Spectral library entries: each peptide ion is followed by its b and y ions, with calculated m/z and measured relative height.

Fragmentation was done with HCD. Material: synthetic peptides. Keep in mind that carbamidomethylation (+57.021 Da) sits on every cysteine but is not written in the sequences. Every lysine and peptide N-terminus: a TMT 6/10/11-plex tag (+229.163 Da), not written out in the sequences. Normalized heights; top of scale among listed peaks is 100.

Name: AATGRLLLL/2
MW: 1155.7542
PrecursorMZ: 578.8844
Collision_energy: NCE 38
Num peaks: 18
132.1019 10 y1
245.1860 48 y2
301.2073 47 b1
343.7110 100 b5++
358.2700 3 y3
372.2444 34 b2
400.2530 27 b6++
456.7950 73 b7++
473.2921 27 b3
513.3371 95 b8++
530.3136 14 b4
627.4552 3 y5
684.4767 9 y6
686.4147 1 b5
785.5244 16 y7
856.5615 43 y8
912.5828 6 b7
1025.6669 1 b8

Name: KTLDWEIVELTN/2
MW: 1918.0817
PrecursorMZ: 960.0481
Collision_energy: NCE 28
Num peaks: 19
133.0608 2 y1
234.1084 10 y2
347.1925 4 y3
476.2351 3 y4
575.3035 2 y5
587.4281 1 b1
616.3580 18 b6++
672.9000 30 b7++
722.4342 40 b8++
786.9555 100 b9++
801.5599 1 b3
843.4976 42 b10++
894.0214 20 b11++
916.5868 9 b4
1102.6661 1 b5
1231.7087 4 b6
1344.7927 4 b7
1443.8612 4 b8
1572.9038 2 b9

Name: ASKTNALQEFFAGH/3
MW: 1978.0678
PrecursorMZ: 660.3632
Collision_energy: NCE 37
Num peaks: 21
156.0768 100 y1
213.0982 61 y2
284.1353 21 y3
301.2073 4 b1
373.2523 3 b3++
388.2393 1 b2
423.7761 2 b4++
431.2037 7 y4
480.7976 12 b5++
516.3161 31 b6++
572.8582 29 b7++
578.2722 2 y5
636.8875 39 b8++
701.4088 72 b9++
774.9429 25 b10++
848.4772 6 b11++
883.9957 3 b12++
912.5065 3 b13++
960.5878 2 b5
1031.6250 2 b6
1144.7090 2 b7

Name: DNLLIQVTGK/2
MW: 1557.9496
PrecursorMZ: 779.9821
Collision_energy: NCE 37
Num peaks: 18
345.1971 34 b1
376.2757 20 y1
433.2972 39 y2
459.2401 50 b2
534.3448 61 y3
572.3242 80 b3
633.4133 39 y4
685.4082 100 b4
761.4719 52 y5
798.4922 50 b5
874.5559 40 y6
926.5508 39 b6
987.6400 20 y7
1025.6193 15 b7
1100.7241 5 y8
1126.6670 5 b8
1183.6884 2 b9
1214.7670 6 y9

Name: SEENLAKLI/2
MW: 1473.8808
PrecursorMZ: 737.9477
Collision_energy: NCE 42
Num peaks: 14
317.2022 39 b1
446.2448 40 b2
575.2874 48 b3
602.4438 39 y3
615.8583 71 b7++
672.4004 13 b8++
673.4810 38 y4
689.3303 100 b4
786.5651 13 y5
802.4144 67 b5
873.4515 65 b6
900.6080 11 y6
1029.6505 8 y7
1158.6931 8 y8

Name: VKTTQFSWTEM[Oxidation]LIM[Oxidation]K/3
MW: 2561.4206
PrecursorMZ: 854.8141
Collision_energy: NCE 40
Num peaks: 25
318.7012 2 y3++
329.2386 20 b1
343.7519 9 b2++
376.2757 67 y1
394.2757 10 b3++
444.7996 30 b4++
508.8289 90 b5++
523.3112 27 y2
582.3631 68 b6++
625.8791 100 b7++
636.3952 14 y3
686.4965 21 b2
718.9188 21 b8++
749.4792 8 y4
787.5442 9 b3
833.9639 30 b10++
888.5919 10 b4
896.5146 2 y5
907.4816 3 b11++
1016.6505 21 b5
1163.7189 13 b6
1250.7509 17 b7
1436.8302 2 b8
1537.8779 1 b9
1666.9205 1 b10

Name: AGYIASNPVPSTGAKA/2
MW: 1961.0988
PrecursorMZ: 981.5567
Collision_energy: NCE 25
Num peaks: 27
301.2073 10 b1
358.2288 5 b2
447.3128 10 y2
518.3500 4 y3
521.2921 23 b3
575.3714 12 y4
585.8376 1 y10++
634.3762 36 b4
676.4191 6 y5
705.4133 29 b5
763.4511 3 y6
792.4453 23 b6
860.5039 100 y7
906.4882 64 b7
937.0328 39 b15++
959.5723 9 y8
1003.5410 5 b8
1056.6251 54 y9
1102.6094 47 b9
1170.6680 11 y10
1257.7001 12 y11
1286.6942 2 b11
1328.7372 12 y12
1387.7419 1 b12
1441.8212 4 y13
1515.8004 1 b14
1661.9060 2 y15

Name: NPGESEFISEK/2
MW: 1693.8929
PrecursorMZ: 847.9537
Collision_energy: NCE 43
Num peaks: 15
344.2131 100 b1
376.2757 38 y1
441.2659 7 b2
498.2874 10 b3
505.3183 16 y2
592.3503 37 y3
627.3300 13 b4
705.4344 12 y4
714.3620 8 b5
843.4046 17 b6
852.5028 7 y5
981.5454 2 y6
990.4730 6 b7
1068.5775 2 y7
1351.6943 3 y10

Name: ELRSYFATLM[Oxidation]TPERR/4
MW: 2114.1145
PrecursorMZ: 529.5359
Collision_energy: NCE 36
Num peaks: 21
166.1137 89 y2++
175.1190 56 y1
279.1613 50 y4++
314.7026 22 b3++
329.6852 11 y5++
331.2201 17 y2
358.2186 6 b4++
359.2128 39 b1
439.7503 11 b5++
472.2969 11 b2
510.2688 11 y8++
513.2845 39 b6++
545.7873 17 y9++
548.8030 44 b7++
557.3154 39 y4
586.3103 17 y14+++
599.3269 100 b8++
619.3215 17 y10++
655.8690 61 b9++
658.3631 6 y5
729.3867 11 b10++

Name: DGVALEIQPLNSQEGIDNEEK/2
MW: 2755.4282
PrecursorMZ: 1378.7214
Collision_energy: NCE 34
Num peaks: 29
345.1971 25 b1
376.2757 34 y1
402.2186 13 b2
501.2870 45 b3
505.3183 20 y2
572.3242 59 b4
634.3609 8 y3
685.4082 43 b5
748.4039 53 y4
814.4508 100 b6
851.4283 3 y13++
863.4308 22 y5
927.5349 54 b7
976.5148 6 y6
1033.5364 31 y7
1055.5934 70 b8
1152.6462 2 b9
1162.5789 14 y8
1265.7302 6 b10
1290.6375 5 y9
1377.6696 12 y10
1466.8052 2 b12
1491.7124 11 y11
1594.8638 2 b13
1604.7965 2 y12
1701.8492 25 y13
1723.9064 1 b14
1829.9078 2 y14
1942.9919 2 y15

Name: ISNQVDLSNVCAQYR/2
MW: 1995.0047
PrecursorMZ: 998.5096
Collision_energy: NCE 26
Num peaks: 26
175.1190 19 y1
338.1823 8 y2
343.2543 54 b1
430.2863 17 b2
466.2408 4 y3
537.2780 10 y4
544.3292 16 b3
672.3878 25 b4
697.3086 15 y5
771.4562 31 b5
796.3770 7 y6
886.4832 100 b6
910.4200 12 y7
1086.5992 11 b8
1110.5360 92 y9
1200.6422 10 b9
1225.5630 33 y10
1299.7106 19 b10
1324.6315 19 y11
1452.6899 9 y12
1459.7412 7 b11
1530.7783 5 b12
1566.7329 11 y13
1653.7649 37 y14
1658.8369 7 b13
1821.9003 5 b14

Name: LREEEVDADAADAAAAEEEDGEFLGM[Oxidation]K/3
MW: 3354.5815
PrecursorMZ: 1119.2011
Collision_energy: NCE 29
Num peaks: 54
343.2543 2 b1
347.2120 1 y4++
376.2757 14 y1
379.2239 1 b4++
443.7452 3 b5++
493.2794 3 b6++
499.3554 2 b2
523.3112 7 y2
550.7929 34 b7++
580.3326 35 y3
586.3115 3 b8++
628.3979 2 b3
643.8250 48 b9++
679.3435 19 b10++
693.4167 16 y4
714.8621 16 b11++
757.4406 3 b4
772.3755 100 b12++
807.8940 58 b13++
840.4851 17 y5
843.4126 57 b14++
878.9312 37 b15++
886.4832 5 b5
914.4498 21 b16++
969.5276 4 y6
978.9710 14 b17++
985.5516 4 b6
1026.5492 19 y7
1043.4923 12 b18++
1100.5785 18 b7
1108.0137 6 b19++
1141.5760 10 y8
1165.5271 15 b20++
1171.6156 3 b8
1194.0378 3 b21++
1258.5591 11 b22++
1270.6187 10 y9
1286.6426 17 b9
1332.0934 5 b23++
1357.6797 5 b10
1388.6354 3 b24++
1399.6613 10 y10
1428.7168 7 b11
1528.7039 8 y11
1543.7438 14 b12
1599.7410 11 y12
1614.7809 5 b13
1670.7781 5 y13
1685.8180 7 b14
1741.8152 2 y14
1756.8551 4 b15
1812.8523 2 y15
1827.8922 3 b16
1956.9348 1 b17

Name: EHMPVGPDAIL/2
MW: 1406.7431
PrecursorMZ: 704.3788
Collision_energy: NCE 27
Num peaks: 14
245.1860 2 y2
412.2203 3 b5++
440.7310 3 b6++
496.2717 4 b2
528.3028 2 y5
546.7709 34 b8++
582.2895 100 b9++
585.3243 4 y6
627.3122 16 b3
638.8315 37 b10++
781.4454 5 y8
823.4333 12 b5
880.4548 6 b6
1163.5717 2 b9

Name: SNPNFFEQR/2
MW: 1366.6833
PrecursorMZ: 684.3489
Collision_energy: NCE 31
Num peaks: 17
175.1190 41 y1
303.1775 100 y2
317.2022 31 b1
431.2452 60 b2
432.2201 5 y3
469.2299 2 y7++
528.2979 3 b3
579.2885 8 y4
642.3409 31 b4
726.3569 8 y5
789.4092 42 b5
840.3999 5 y6
936.4777 31 b6
937.4526 65 y7
1051.4956 26 y8
1065.5203 72 b7
1193.5789 20 b8